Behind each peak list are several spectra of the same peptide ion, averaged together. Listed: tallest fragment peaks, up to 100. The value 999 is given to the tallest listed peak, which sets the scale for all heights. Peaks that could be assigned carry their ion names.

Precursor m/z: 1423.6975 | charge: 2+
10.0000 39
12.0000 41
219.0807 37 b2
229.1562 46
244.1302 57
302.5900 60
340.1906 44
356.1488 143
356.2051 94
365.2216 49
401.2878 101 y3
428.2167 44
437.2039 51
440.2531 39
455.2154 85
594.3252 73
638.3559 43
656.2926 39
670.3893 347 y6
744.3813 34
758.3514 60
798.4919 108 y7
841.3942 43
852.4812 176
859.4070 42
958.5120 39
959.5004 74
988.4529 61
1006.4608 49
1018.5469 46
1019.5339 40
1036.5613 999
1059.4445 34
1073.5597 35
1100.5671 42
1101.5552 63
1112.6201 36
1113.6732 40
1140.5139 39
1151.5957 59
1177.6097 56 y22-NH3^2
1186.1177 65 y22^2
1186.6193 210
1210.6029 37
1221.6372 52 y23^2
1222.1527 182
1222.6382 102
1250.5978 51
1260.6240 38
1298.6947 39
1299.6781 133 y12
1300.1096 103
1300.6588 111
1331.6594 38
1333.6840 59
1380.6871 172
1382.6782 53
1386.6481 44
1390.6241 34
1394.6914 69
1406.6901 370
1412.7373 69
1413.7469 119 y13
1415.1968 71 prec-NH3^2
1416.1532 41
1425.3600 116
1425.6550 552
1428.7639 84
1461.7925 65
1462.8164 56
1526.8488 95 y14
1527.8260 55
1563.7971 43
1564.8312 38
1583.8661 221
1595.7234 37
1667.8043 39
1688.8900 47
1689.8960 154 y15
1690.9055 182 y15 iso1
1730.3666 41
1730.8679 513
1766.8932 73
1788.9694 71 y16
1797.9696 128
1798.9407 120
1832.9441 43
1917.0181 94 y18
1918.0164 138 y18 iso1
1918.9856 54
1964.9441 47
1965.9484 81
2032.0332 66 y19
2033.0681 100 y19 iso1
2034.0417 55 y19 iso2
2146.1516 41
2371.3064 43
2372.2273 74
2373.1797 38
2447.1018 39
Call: SMADAPEIDGAVYLNGETN[+0.9840]VKPGDILR
ID confidence: likely, 80%
Other contenders: SMADAPEIDGAVYLN[+0.9840]GETNVKPGDILR (unlikely, 15%)
Localization is not certain.
Species: Escherichia coli

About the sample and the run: The sample comes from Escherichia coli. MS2 fragmentation method: HCD.